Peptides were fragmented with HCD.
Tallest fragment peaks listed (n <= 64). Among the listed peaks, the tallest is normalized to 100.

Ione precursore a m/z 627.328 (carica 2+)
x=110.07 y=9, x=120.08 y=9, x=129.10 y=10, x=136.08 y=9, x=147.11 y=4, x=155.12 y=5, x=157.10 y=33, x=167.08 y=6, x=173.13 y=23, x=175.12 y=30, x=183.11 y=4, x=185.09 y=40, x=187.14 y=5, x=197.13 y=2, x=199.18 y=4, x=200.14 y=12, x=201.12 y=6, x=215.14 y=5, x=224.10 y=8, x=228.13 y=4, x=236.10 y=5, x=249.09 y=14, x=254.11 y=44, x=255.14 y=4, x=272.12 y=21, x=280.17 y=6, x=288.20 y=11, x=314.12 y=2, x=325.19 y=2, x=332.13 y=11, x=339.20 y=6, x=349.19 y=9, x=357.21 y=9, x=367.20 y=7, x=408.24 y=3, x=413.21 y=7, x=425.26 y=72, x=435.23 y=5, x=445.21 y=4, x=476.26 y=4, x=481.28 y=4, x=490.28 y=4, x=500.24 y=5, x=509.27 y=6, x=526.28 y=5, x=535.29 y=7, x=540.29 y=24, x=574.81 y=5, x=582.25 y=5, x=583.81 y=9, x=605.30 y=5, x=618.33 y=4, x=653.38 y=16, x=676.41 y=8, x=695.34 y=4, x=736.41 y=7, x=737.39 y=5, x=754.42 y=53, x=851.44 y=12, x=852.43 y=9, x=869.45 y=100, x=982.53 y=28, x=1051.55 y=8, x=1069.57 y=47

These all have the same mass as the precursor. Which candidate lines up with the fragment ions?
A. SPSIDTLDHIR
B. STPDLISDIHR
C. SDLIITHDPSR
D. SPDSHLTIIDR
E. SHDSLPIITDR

Choice A, SPSIDTLDHIR.

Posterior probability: 99%
Ions assigned: 175.12 y(1); 288.20 y(2); 425.26 y(3); 540.29 y(4); 653.38 y(5); 754.42 y(6); 869.45 y(7); 435.23 y(7) 2+; 982.53 y(8); 1069.57 y(9); 535.29 y(9) 2+; 583.81 y(10) 2+; 185.09 b(2); 272.12 b(3); 500.24 b(5); 408.24 y(3)-NH3; 736.41 y(6)-H2O; 737.39 y(6)-NH3; 851.44 y(7)-H2O; 852.43 y(7)-NH3; 1051.55 y(9)-H2O; 526.28 y(9)-H2O 2+; 574.81 y(10)-H2O 2+; 167.08 b(2)-H2O; 254.11 b(3)-H2O; 367.20 b(4)-H2O; 157.10 a(2); 618.33 p-H2O 2+; 173.13 internal-SI-CO; 183.11 internal-SI-H2O; 187.14 internal-TL-CO; 197.13 internal-TL-H2O; 201.12 internal-SI; 215.14 internal-TL; 413.21 internal-PSID; 110.07 imm. H